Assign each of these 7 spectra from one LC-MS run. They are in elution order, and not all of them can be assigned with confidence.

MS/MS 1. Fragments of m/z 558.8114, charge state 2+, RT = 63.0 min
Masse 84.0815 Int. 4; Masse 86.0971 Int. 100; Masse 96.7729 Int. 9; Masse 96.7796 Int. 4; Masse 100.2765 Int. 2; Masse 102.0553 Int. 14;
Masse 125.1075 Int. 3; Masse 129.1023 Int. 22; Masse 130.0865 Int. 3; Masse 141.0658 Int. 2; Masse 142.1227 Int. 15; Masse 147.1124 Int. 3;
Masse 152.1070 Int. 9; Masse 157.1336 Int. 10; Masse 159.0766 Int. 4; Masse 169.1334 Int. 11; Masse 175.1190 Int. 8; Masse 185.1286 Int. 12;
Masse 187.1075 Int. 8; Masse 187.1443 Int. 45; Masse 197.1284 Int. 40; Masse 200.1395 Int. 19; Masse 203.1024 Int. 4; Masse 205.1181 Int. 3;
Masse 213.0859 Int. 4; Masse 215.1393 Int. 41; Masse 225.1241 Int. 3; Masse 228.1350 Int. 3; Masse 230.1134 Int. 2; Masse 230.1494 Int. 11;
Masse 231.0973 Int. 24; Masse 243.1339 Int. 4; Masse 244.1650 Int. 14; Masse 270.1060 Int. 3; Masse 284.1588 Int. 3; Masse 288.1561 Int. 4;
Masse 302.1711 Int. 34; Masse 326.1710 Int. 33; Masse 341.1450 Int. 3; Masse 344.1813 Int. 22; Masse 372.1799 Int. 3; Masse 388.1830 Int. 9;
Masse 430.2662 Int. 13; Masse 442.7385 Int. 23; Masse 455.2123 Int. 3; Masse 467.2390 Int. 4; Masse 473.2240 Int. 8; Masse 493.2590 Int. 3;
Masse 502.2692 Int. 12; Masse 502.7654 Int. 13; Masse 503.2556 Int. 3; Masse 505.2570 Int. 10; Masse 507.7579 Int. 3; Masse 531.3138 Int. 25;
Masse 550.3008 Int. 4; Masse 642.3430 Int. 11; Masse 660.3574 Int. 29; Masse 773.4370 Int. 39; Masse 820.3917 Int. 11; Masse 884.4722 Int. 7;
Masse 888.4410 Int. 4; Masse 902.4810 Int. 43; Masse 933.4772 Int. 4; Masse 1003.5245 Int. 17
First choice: LTELETK[+58.0055]PK [about even]; alternatively LTELETKPK[+58.0055] [less likely]
The site of the modification is ambiguous.
Annotated peaks (best match):
84.0815,imm. K-NH3
86.0971,imm. L/I
102.0553,imm. E
129.1023,y1-H2O
130.0865,y1-NH3
147.1124,y1
187.1443,a2
197.1284,b2-H2O
203.1024,int(TE-CO)
213.0859,int(TE-H2O)
215.1393,b2
225.1241,int(EL-H2O)
231.0973,int(TE)
243.1339,int(EL)
244.1650,y2
284.1588,int(K[+58.0055]P)
288.1561,int(TK[+58.0055])
326.1710,b3-H2O
344.1813,b3
430.2662,y3
442.7385,y7-H2O++
473.2240,int(TELE)
493.2590,y8-H2O++
502.2692,y8++
531.3138,y4
550.3008,prec-NH3++
642.3430,y5-H2O
660.3574,y5
773.4370,y6
884.4722,y7-H2O
902.4810,y7
1003.5245,y8

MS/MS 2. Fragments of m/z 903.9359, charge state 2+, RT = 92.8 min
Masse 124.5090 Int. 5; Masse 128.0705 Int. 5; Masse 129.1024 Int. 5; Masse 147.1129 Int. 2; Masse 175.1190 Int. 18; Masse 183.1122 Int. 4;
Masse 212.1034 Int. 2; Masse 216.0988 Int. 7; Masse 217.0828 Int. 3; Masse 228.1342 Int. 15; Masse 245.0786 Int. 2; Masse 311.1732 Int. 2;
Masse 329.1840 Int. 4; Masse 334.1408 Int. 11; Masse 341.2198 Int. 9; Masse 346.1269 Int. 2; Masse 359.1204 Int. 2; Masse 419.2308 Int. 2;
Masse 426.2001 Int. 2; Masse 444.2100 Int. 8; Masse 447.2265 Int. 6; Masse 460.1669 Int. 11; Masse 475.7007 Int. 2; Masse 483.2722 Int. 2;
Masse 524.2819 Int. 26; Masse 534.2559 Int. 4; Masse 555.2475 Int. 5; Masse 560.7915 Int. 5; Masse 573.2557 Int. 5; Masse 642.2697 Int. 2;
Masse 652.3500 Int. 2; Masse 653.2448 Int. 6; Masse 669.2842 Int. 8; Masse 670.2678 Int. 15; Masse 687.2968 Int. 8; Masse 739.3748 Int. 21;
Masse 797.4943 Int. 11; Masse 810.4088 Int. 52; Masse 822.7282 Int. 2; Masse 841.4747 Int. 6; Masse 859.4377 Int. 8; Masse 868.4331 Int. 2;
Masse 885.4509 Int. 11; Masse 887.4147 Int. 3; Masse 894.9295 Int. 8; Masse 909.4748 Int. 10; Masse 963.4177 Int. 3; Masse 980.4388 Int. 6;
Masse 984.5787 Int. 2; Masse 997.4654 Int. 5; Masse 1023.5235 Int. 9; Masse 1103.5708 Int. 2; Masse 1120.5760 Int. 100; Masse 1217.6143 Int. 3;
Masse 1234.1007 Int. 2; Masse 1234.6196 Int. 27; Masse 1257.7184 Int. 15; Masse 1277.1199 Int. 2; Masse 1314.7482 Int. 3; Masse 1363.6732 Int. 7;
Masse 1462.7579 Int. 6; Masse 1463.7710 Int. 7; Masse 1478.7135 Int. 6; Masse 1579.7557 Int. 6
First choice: none found

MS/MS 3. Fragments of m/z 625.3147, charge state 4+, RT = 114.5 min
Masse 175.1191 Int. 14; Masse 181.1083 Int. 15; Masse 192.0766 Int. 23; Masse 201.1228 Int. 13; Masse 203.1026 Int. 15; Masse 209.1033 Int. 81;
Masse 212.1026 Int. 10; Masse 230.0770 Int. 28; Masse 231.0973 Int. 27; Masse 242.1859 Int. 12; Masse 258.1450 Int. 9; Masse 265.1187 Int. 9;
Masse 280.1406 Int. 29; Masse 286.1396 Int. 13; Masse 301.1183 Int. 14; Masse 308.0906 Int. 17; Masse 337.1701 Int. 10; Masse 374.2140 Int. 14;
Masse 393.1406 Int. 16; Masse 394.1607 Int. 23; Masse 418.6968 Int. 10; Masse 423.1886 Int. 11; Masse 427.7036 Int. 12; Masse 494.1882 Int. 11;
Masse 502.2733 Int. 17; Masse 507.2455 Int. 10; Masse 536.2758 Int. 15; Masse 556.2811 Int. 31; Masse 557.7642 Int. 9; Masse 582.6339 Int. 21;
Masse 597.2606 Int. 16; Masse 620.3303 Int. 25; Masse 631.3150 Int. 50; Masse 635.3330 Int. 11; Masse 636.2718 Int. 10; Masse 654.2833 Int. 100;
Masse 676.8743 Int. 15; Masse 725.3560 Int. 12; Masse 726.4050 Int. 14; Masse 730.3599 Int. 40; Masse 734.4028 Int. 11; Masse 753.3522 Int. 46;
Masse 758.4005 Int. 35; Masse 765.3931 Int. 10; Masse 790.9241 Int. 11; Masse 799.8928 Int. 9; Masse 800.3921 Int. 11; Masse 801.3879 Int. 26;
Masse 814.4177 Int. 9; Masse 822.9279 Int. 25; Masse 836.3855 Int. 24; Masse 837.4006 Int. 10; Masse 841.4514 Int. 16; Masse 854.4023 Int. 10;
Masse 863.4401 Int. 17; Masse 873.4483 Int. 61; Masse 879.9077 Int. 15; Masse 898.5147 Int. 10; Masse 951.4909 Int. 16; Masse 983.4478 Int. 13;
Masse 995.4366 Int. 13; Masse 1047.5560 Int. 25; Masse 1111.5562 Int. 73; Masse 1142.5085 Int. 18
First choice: AHASTEGVTK[+58.0055]FLNPSVAGHLM[+15.9949]EK [about even]
Annotated peaks:
181.1083,a2
201.1228,int(VT)
203.1026,int(TE-CO)
209.1033,b2
212.1026,int(NP)
231.0973,int(TE)
258.1450,y2-H2O
280.1406,b3
286.1396,int(EGV)
337.1701,y5++
418.6968,b9-H2O++
423.1886,y3
427.7036,b9++
536.2758,y4
582.6339,y15+++
597.2606,b6
636.2718,b7-H2O
654.2833,b7
725.3560,a8
730.3599,y6
753.3522,b8
790.9241,y14-CH4SO++
799.8928,b15++
800.3921,b15++ isotope
801.3879,y7
814.4177,y14-NH3++
822.9279,y14++
836.3855,b9-H2O
841.4514,y15-CH4SO++
854.4023,b9
873.4483,y15++
951.4909,y17++

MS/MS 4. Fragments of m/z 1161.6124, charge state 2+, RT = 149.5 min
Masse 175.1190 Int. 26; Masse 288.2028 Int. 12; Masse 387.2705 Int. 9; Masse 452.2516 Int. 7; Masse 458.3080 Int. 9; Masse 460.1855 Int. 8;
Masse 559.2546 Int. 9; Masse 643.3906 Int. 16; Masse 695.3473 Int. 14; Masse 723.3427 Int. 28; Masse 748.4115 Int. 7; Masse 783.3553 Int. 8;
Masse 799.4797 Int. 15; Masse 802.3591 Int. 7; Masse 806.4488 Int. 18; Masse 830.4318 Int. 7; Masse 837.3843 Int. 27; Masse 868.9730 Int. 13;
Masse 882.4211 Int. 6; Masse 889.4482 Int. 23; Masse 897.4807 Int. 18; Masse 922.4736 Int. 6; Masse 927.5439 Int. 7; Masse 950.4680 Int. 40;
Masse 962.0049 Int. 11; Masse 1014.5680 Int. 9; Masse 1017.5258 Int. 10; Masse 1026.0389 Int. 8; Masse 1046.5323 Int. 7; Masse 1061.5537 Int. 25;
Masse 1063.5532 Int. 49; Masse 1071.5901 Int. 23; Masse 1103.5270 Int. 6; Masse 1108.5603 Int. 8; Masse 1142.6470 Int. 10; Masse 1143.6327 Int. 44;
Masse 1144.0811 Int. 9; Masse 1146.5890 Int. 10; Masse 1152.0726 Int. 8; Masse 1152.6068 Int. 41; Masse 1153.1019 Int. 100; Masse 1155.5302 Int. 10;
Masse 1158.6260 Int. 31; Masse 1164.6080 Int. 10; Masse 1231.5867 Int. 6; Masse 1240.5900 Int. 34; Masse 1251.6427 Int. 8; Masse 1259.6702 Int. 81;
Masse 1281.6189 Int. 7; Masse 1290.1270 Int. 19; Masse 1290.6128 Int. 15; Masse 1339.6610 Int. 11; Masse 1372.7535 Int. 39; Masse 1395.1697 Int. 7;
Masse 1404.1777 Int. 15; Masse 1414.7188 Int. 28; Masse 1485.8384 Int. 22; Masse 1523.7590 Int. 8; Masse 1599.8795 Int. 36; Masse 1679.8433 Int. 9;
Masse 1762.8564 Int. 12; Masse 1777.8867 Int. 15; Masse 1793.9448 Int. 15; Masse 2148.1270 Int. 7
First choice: no confident match

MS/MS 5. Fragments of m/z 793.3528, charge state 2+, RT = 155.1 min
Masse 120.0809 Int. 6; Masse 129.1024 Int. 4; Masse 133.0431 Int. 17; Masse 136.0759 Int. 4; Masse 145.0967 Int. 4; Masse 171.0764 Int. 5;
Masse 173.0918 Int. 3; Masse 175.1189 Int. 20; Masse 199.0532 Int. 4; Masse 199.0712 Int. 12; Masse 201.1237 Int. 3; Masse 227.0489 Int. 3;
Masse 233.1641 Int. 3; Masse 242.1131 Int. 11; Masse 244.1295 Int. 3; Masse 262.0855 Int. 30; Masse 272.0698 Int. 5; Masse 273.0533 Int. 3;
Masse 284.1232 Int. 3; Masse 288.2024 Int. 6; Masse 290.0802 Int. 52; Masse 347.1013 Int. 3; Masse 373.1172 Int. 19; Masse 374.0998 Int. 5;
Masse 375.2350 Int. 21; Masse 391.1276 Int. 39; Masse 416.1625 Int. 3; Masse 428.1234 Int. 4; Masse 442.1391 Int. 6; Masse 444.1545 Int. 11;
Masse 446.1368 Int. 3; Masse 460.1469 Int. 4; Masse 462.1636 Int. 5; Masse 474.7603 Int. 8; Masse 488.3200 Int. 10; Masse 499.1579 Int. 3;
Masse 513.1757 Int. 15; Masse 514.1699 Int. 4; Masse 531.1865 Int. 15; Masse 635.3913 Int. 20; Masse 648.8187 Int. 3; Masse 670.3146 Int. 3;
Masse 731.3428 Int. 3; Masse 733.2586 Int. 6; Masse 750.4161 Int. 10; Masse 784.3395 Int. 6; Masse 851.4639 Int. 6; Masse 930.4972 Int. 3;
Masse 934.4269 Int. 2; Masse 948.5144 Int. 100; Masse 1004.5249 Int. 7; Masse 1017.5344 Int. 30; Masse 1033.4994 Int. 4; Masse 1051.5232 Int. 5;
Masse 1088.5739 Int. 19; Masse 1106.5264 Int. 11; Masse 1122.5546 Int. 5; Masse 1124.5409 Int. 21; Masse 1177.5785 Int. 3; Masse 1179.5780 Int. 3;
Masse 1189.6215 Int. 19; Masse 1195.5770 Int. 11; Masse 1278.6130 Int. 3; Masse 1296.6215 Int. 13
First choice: C[+57.0215]ETAC[+57.0215]P[+15.9949]TDFLSIR [more likely than not]
Annotated peaks:
120.0809,imm. F
133.0431,a1
145.0967,int(TA-CO)
173.0918,int(TA)
175.1189,y1
201.1237,int(LS)
262.0855,a2
272.0698,b2-H2O
288.2024,y2
290.0802,b2
373.1172,b3-H2O
375.2350,y3
391.1276,b3
444.1545,b4-H2O
462.1636,b4
488.3200,y4
635.3913,y5
648.8187,y11++
750.4161,y6
784.3395,prec-H2O++
851.4639,y7
1106.5264,y9-H2O
1124.5409,y9
1177.5785,y10-H2O
1195.5770,y10
1278.6130,y11-H2O
1296.6215,y11

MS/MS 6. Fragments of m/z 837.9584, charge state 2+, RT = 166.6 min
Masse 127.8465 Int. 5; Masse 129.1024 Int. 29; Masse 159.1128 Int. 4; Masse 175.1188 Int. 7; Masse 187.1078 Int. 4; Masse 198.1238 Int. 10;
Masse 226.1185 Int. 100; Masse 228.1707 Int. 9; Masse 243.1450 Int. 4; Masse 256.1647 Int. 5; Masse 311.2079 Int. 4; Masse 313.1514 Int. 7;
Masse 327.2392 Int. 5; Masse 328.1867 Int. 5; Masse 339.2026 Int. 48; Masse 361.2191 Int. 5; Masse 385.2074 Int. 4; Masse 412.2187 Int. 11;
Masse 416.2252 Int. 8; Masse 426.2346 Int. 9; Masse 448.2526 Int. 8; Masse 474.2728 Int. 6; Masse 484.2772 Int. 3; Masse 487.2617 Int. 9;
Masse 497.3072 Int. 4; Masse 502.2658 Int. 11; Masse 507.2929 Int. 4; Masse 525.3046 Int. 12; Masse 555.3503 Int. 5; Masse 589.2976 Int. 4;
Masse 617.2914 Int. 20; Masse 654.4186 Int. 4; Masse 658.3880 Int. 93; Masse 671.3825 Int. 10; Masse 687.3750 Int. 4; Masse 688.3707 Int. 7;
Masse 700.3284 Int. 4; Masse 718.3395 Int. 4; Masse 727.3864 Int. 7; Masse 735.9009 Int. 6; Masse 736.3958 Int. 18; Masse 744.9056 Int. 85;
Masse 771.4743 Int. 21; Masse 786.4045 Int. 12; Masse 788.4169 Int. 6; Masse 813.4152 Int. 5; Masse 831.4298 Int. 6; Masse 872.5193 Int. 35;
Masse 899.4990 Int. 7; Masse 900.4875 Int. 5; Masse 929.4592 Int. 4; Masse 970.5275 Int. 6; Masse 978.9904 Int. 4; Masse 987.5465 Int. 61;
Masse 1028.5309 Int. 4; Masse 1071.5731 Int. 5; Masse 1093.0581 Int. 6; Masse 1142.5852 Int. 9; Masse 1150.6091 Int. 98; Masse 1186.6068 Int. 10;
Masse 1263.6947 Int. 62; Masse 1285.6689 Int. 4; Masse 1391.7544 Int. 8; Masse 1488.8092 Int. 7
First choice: no peptide assigned

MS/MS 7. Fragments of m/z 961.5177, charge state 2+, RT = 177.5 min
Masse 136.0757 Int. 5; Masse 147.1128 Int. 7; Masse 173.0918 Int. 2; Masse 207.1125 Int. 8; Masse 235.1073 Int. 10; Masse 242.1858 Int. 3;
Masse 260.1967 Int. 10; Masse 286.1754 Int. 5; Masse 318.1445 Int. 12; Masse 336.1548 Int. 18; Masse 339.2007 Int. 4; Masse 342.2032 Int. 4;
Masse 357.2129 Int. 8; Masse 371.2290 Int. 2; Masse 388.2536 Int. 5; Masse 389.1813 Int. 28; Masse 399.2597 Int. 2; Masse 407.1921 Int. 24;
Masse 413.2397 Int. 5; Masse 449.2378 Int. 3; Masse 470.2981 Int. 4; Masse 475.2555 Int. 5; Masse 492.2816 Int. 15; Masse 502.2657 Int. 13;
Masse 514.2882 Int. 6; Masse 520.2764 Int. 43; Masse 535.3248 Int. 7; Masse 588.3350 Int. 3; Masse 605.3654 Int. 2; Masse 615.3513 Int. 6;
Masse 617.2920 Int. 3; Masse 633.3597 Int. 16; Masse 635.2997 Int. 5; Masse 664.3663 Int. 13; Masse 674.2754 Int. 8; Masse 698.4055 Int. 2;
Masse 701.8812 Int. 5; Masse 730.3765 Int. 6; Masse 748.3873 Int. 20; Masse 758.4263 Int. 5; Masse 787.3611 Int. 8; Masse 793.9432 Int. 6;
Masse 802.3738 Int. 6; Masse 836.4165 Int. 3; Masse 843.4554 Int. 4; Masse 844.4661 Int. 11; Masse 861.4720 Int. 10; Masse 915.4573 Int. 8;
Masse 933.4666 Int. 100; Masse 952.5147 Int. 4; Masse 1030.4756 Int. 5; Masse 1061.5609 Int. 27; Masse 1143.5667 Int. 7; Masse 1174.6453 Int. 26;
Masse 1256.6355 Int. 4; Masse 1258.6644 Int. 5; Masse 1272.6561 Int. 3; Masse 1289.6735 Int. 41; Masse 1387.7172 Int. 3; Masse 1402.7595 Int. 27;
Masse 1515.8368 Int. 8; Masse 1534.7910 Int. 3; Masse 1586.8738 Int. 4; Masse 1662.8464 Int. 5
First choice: AYTALLDLKPGDNFE[+14.0157]IK [more likely than not]
Annotated peaks:
136.0757,imm. Y
147.1128,y1
173.0918,int(TA)
207.1125,a2
235.1073,b2
242.1858,y2-H2O
260.1967,y2
286.1754,int(TAL)
318.1445,b3-H2O
336.1548,b3
342.2032,int(LLD)
357.2129,int(DLK)
389.1813,b4-H2O
399.2597,int(TALL)
407.1921,b4
413.2397,int(ALLD)
449.2378,int(YTAL)
470.2981,int(LDLK)
492.2816,a5
502.2657,b5-H2O
520.2764,b5
605.3654,a6
615.3513,b6-H2O
633.3597,b6
664.3663,y5
674.2754,int(PGDNFE[+14.0157])
701.8812,y12++
730.3765,b7-H2O
748.3873,b7
758.4263,y13++
793.9432,y14++
836.4165,y7
843.4554,b8-H2O
844.4661,y15++
861.4720,b8
915.4573,y8-H2O
933.4666,y8
952.5147,prec-H2O++
1061.5609,y9
1174.6453,y10
1258.6644,b12
1272.6561,y11-NH3
1289.6735,y11
1402.7595,y12
1515.8368,y13
1586.8738,y14
1662.8464,b15

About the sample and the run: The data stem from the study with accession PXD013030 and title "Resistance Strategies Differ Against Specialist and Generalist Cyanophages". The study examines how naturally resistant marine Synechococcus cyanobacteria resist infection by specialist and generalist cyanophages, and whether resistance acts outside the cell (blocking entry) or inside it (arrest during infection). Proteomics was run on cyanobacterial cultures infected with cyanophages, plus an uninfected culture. Sample details: organism: Synechococcus; treatment: cyanophage infection. The enzyme used for digestion was trypsin. Fragmentation was carried out by HCD, with Q Exactive as the instrument.